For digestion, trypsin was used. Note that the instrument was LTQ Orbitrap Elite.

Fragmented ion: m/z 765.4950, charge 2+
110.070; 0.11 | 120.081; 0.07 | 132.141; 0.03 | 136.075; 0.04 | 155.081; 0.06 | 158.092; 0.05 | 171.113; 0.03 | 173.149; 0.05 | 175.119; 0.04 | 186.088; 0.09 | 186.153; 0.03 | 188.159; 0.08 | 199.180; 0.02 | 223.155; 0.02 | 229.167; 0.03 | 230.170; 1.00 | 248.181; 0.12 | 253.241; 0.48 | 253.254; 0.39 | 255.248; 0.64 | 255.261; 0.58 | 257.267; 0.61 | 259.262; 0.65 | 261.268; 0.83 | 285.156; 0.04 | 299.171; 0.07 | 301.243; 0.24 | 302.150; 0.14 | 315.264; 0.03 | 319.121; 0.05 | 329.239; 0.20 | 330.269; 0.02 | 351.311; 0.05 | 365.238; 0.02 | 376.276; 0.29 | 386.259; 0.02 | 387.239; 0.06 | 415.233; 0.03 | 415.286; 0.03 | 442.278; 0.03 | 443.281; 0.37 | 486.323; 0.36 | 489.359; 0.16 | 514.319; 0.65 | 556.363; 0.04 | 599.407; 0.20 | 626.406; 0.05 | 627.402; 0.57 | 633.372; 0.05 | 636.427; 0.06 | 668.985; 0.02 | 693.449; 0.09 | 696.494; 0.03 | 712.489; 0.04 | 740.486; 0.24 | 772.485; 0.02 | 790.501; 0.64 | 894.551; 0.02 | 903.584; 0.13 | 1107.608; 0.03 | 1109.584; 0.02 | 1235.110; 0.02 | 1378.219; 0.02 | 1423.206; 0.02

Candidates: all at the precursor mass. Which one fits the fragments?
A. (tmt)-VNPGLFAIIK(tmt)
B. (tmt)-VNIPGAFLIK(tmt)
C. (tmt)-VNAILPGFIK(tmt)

The answer is (tmt)-VNAILPGFIK(tmt), option C. Counting the matched b and y ions gives 4 for A, 5 for B and 11 for C.

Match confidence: 99%
Annotation: 376.276 [y1] | 489.359 [y2] | 636.427 [y3] | 693.449 [y4] | 790.501 [y5] | 903.584 [y6] | 329.239 [b1] | 443.281 [b2] | 514.319 [b3] | 627.402 [b4] | 740.486 [b5] | 387.239 [y5-NH3 2+] | 301.243 [a1] | 415.286 [a2] | 486.323 [a3] | 599.407 [a4] | 712.489 [a5] | 299.171 [NAI internal] | 302.150 [PGF internal] | 415.233 [LPGF internal] | 120.081 [imm(F)] | 230.170 [whole tag]